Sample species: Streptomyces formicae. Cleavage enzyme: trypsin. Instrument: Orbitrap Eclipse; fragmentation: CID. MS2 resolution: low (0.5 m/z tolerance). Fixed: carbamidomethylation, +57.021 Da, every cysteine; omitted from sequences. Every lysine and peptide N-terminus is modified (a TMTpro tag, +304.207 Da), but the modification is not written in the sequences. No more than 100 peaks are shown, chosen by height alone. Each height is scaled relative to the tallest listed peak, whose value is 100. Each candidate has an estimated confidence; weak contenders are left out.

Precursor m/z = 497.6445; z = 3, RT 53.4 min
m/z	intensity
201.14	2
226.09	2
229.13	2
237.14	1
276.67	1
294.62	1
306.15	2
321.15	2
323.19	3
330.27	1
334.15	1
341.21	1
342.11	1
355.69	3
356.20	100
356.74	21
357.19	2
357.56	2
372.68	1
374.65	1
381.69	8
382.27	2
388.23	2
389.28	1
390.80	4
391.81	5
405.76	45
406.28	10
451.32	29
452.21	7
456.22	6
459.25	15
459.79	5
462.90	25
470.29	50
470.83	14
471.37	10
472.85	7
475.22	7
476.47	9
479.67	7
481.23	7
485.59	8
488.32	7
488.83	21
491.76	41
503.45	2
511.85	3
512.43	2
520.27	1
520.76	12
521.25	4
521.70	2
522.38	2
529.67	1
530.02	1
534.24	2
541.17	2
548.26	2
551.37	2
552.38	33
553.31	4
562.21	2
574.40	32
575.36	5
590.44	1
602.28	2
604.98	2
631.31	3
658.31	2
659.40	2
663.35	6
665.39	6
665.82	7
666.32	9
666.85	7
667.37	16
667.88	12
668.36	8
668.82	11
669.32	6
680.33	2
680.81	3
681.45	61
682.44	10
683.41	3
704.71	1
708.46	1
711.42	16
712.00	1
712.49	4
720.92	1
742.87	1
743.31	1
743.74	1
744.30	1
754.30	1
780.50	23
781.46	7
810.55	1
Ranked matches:
#1 GIVHVETK (99%)
Modified residues: only the fixed ones
Chemical formula: C55[13C]14H117N13[15N]4O18
Calculated monoisotopic mass: 1489.9114 Da
Precursor error: +0.2 ppm
Explained intensity: 58%
Bond coverage: 5 of 7
Order taken from the database: G1-V3
Assignments: [(356.20, "b4 2+"), (390.80, "y4 2+"), (405.76, "b5 2+"), (451.32, "y1"), (452.21, "y1 iso1"), (459.25, "y5 2+"), (470.29, "b6 2+"), (491.76, "parent-H2O 3+"), (520.76, "b7 2+"), (552.38, "y2"), (553.31, "y2 iso1"), (574.40, "b3"), (575.36, "b3 iso1"), (681.45, "y3"), (682.44, "y3 iso1"), (711.42, "b4"), (780.50, "y4"), (781.46, "y4 iso1")]